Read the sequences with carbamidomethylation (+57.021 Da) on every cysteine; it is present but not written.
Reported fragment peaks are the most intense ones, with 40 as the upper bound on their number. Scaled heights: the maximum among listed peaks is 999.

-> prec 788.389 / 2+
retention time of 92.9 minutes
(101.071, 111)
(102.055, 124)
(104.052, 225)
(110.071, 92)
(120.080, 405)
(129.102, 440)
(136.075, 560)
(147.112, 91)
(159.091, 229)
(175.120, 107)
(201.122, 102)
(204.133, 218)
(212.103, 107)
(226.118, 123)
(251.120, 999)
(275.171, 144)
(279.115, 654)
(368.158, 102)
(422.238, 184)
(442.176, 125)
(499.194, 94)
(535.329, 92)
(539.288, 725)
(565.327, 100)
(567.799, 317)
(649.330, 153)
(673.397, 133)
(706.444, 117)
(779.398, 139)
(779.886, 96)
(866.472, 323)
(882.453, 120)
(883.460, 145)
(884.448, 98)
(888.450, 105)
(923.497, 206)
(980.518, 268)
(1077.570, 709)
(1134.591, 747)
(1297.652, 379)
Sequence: MFYGPGGPYALFAGK
P(correct): 99%
Alternatives: nothing close
Calculated mass: 1574.7592 Da
Matched intensity: 80%
Backbone bonds with an ion: 10 of 14
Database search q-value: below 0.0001
Residues whose order the peaks leave open: M1-F2, P8-L11
Assignments: {"y1": 147.11, "y2": 204.13, "y3": 275.17, "y4": 422.24, "y8": 866.47, "y9": 923.50, "y10": 980.52, "y11": 1077.57, "y11++": 539.29, "y12": 1134.59, "y12++": 567.80, "y13": 1297.65, "y13++": 649.33, "b2": 279.12, "b3": 442.18, "b4": 499.19, "y1-H2O": 129.10, "a2": 251.12, "internal GPG": 212.10, "internal FYG": 368.16, "immonium M": 104.05, "immonium F": 120.08, "immonium Y": 136.08}

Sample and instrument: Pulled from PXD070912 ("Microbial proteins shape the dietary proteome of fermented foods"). Recorded for this sample: material: tempeh; extract: SDS lysate, S-Trap tryptic peptides. Digestion protease: trypsin. Precursors were fragmented using HCD; instrument: Orbitrap Exploris 480.